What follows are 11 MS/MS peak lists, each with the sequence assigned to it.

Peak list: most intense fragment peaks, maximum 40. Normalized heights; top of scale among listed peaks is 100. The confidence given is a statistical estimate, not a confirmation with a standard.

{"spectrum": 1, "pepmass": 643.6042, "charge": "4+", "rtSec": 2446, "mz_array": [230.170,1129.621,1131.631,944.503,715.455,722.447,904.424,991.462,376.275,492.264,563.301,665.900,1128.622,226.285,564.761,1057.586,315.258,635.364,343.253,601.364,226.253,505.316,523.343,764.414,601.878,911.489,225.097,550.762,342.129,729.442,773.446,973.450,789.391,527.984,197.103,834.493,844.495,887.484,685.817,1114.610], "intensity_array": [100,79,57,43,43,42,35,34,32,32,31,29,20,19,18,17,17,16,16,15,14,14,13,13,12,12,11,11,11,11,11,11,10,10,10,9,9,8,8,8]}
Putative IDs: {"[TMT6plex]-FDAPEDSHLEK[TMT6plex]EPLEK[TMT6plex]": "very strong, 99%"}
Error: +1.6 ppm; Protein's organism: Homo sapiens
Peak identities: 230.170 cleaved tag, 715.455 y4+, 722.447 y8++, 904.424 b6+, 991.462 b7+, 376.275 y1+, 492.264 b2+, 563.301 b3+, 665.900 y7++, 564.761 b8++, 505.316 y2+, 342.129 int PED, 973.450 b7-H2O+, 789.391 b5+, 834.493 y10++, 844.495 y5+, 685.817 b10++

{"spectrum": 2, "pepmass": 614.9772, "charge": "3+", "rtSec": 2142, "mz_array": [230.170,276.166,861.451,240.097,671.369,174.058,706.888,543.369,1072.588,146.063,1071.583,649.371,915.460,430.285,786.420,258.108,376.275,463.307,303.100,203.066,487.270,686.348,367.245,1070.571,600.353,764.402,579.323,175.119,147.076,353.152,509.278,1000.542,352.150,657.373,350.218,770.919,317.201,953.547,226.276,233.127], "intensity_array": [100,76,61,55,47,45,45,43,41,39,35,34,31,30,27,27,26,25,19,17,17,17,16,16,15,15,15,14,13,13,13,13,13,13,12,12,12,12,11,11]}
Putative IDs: {"[Acetyl]-MEQANPLRPDGESK[TMT6plex]": "very strong, 99%"}
Error: -2.5 ppm; Protein's organism: Homo sapiens
Peak identities: 230.170 cleaved tag, 861.451 y6+, 671.369 y10++, 174.058 b1+, 706.888 y11++, 146.063 a1+, 649.371 y4+, 376.275 y1+, 463.307 y2+, 303.100 b2+, 367.245 int PLR, 764.402 y5+, 579.323 int PLRPD, 509.278 y7++, 770.919 y12++

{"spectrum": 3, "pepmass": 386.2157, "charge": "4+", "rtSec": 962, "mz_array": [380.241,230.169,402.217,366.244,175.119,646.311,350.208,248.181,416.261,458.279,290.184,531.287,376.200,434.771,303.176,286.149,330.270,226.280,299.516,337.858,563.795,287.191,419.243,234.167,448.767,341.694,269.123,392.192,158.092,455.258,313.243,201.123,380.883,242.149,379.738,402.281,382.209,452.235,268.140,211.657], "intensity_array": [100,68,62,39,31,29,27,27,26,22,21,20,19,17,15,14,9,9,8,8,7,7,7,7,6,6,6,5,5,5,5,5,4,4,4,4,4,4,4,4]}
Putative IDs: {"[TMT6plex]-GDK[TMT6plex]HDDLQR": "very strong, 99%"}
Error: -1.7 ppm; Protein's organism: Homo sapiens
Peak identities: 380.241 b3++, 230.169 cleaved tag, 402.217 b2+, 175.119 y1+, 646.311 y5+, 416.261 y3+, 531.287 y4+, 376.200 b6+++, 303.176 y2+, 286.149 y2-NH3+, 299.516 b4+++, 337.858 b5+++, 563.795 b6++, 287.191 b1+, 448.767 b4++, 392.192 y6++, 158.092 y1-NH3+, 380.883 y7+++, 242.149 int LQ

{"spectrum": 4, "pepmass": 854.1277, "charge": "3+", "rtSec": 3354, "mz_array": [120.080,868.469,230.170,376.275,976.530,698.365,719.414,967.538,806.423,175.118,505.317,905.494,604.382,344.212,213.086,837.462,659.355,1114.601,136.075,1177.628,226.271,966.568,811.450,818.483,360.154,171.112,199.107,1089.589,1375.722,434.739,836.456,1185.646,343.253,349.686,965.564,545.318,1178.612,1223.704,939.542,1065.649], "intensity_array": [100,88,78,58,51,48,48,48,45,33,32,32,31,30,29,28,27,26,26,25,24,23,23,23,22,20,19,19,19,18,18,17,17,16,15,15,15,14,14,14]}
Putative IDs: {"[TMT6plex]-NPQELGVFAPTPDFVDVEK[TMT6plex]": "very strong, 99%"}
Error: -0.5 ppm; Protein's organism: Homo sapiens
Peak identities: 120.080 imm. F, 868.469 b6+, 230.170 cleaved tag, 376.275 y1+, 698.365 b4+, 719.414 y4+, 967.538 b7+, 505.317 y2+, 604.382 y3+, 344.212 b1+, 213.086 int PD, 1114.601 b8+, 1177.628 y8+, 811.450 b5+, 818.483 y5+, 360.154 int PDF, 171.112 int LG, 199.107 int PT, 1375.722 y10+, 1185.646 b9+, 939.542 a7+

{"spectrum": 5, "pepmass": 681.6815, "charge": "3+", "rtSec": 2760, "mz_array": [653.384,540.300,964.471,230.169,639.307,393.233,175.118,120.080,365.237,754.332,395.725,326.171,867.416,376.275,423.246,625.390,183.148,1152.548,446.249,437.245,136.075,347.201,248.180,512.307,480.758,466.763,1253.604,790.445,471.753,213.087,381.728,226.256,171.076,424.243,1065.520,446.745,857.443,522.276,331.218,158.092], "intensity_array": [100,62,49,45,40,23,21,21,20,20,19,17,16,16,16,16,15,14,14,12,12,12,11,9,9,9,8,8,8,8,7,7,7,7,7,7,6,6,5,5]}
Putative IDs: {"[TMT6plex]-YFLHTSTPLDYEATR": "very strong, 99%"}
Error: -4.2 ppm; Protein's organism: Homo sapiens
Peak identities: 653.384 b3+, 540.300 b2+, 964.471 y8+, 230.169 cleaved tag, 639.307 y5+, 393.233 b1+, 175.118 y1+, 120.080 imm. F, 365.237 a1+, 754.332 y6+, 395.725 b4++, 326.171 int PLD, 867.416 y7+, 625.390 a3+, 1152.548 y10+, 446.249 b5++, 437.245 b5-H2O++, 136.075 imm. Y, 347.201 y3+, 512.307 a2+, 480.758 b6-H2O++, 1253.604 y11+, 790.445 b4+, 1065.520 y9+, 158.092 y1-NH3+

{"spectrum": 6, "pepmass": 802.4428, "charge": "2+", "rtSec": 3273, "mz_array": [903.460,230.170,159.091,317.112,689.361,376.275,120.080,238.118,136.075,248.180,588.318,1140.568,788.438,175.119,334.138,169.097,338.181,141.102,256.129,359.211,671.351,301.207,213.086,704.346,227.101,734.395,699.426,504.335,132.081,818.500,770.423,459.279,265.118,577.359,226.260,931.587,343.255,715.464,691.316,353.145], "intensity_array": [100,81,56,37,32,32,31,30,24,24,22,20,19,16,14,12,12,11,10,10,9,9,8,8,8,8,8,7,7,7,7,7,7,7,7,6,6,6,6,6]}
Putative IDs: {"[TMT6plex]-EIFDSYIMK[TMT6plex]": "strong, 90%"}
Error: -1.4 ppm; Protein's organism: Homo sapiens
Peak identities: 230.170 cleaved tag, 376.275 y1+, 120.080 imm. F, 136.075 imm. Y, 359.211 b1+, 734.395 b4+

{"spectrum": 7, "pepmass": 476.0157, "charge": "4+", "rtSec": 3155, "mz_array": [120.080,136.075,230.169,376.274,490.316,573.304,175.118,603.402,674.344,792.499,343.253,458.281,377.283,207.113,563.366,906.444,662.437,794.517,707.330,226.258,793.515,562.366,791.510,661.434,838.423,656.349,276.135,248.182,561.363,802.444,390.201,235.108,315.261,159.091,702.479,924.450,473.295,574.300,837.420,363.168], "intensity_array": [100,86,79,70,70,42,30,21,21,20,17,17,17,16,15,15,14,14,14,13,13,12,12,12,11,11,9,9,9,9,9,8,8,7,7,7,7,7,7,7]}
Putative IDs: {"[TMT6plex]-LDDTYSFQVINK[TMT6plex]": "very strong, 99%"}
Error: -0.6 ppm; Protein's organism: Homo sapiens
Peak identities: 120.080 imm. F, 136.075 imm. Y, 230.169 cleaved tag, 376.274 y1+, 490.316 y2+, 573.304 b3+, 603.402 y3+, 674.344 b4+, 343.253 b1+, 458.281 b2+, 207.113 int SF-CO, 906.444 b6-H2O+, 656.349 b4-H2O+, 276.135 int FQ, 235.108 int SF, 315.261 a1+, 702.479 y4+, 924.450 b6+, 473.295 y2-NH3+, 837.420 b5+, 363.168 int SFQ

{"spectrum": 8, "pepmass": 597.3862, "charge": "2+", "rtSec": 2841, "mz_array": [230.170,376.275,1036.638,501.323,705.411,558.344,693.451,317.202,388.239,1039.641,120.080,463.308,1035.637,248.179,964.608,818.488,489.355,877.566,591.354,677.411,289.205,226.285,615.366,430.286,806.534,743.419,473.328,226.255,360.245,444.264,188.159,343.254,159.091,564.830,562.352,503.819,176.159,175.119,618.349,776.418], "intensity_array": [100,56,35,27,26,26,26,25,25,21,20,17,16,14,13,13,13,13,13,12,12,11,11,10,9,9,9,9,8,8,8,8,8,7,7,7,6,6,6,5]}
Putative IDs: {"[TMT6plex]-SALGFIK[TMT6plex]": "very strong, 99%"}
Error: -0.6 ppm; Protein's organism: Homo sapiens
Peak identities: 230.170 cleaved tag, 376.275 y1+, 501.323 b3+, 705.411 b5+, 558.344 b4+, 693.451 y4+, 317.202 b1+, 388.239 b2+, 120.080 imm. F, 818.488 b6+, 489.355 y2+, 877.566 y6+, 289.205 a1+, 806.534 y5+, 473.328 a3+, 360.245 a2+

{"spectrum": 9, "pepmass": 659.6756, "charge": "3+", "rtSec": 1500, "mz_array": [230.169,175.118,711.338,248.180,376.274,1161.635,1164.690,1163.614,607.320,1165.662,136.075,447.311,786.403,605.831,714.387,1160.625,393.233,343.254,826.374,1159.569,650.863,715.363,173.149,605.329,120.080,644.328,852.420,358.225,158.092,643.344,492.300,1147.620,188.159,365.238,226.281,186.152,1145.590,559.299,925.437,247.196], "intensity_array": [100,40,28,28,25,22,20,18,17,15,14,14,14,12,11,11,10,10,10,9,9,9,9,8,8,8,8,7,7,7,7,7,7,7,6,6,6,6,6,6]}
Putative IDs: {"[TMT6plex]-MGPEAAPAATHAAPQATR": "strong, 90%"}
Error: -2.6 ppm; Protein's organism: Homo sapiens
Peak identities: 230.169 cleaved tag, 175.118 y1+, 786.403 b6+, 714.387 y7+, 715.363 b5+, 644.328 b4+, 158.092 y1-NH3+, 643.344 y6+

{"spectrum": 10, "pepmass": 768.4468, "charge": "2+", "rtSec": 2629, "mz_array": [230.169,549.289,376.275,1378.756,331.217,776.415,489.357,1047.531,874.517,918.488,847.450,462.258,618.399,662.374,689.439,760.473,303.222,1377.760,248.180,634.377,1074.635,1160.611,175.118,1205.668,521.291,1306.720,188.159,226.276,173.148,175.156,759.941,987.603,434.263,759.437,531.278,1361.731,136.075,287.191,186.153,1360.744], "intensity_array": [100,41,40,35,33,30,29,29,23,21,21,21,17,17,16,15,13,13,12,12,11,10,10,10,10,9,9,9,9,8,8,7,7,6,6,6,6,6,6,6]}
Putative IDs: {"[TMT6plex]-TMSINAAELK[TMT6plex]": "very strong, 99%"}
Error: -0.3 ppm; Protein's organism: Homo sapiens
Peak identities: 230.169 cleaved tag, 549.289 b3+, 376.275 y1+, 331.217 b1+, 776.415 b5+, 489.357 y2+, 1047.531 b8+, 874.517 y6+, 918.488 b7+, 847.450 b6+, 462.258 b2+, 618.399 y3+, 662.374 b4+, 689.439 y4+, 760.473 y5+, 303.222 a1+, 634.377 a4+, 1074.635 y8+, 1160.611 b9+, 1205.668 y9+, 521.291 a3+, 759.941 precursor-H2O++ iso1, 987.603 y7+, 434.263 a2+, 759.437 precursor-H2O++, 531.278 b3-H2O+

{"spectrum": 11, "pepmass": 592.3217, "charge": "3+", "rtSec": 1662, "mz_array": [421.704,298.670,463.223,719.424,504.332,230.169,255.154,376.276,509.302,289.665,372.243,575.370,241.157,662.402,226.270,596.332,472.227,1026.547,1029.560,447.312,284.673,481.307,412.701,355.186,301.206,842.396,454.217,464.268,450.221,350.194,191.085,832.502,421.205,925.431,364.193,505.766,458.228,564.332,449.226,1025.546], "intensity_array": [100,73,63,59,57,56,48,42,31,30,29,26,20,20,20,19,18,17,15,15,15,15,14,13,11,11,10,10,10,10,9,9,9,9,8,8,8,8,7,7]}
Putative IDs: {"[TMT6plex]-AAHSMDTLGSAGAK[TMT6plex]": "very strong, 99%"}
Error: -0.9 ppm; Protein's organism: Homo sapiens
Peak identities: 421.704 b6++, 298.670 b4++, 463.223 b7-H2O++, 719.424 y6+, 504.332 y3+, 230.169 cleaved tag, 255.154 b3++, 376.276 y1+, 509.302 b3+, 289.665 b4-H2O++, 372.243 b2+, 575.370 y4+, 662.402 y5+, 596.332 b4+, 472.227 b7++, 447.312 y2+, 481.307 a3+, 412.701 b6-H2O++, 355.186 b5-H2O++, 301.206 b1+, 842.396 b6+, 832.502 y7+, 925.431 b7-H2O+, 364.193 b5++

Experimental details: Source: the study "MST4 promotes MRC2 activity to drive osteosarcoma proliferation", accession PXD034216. Species sampled: Homo sapiens. Experimental condition: strain: SaOS-2; material: osteosarcoma cells; tmt mix: MST4 overexpression and empty vector control, three replicates each. Enzyme: trypsin. Acquisition details: instrument Orbitrap Fusion, fragmentation HCD.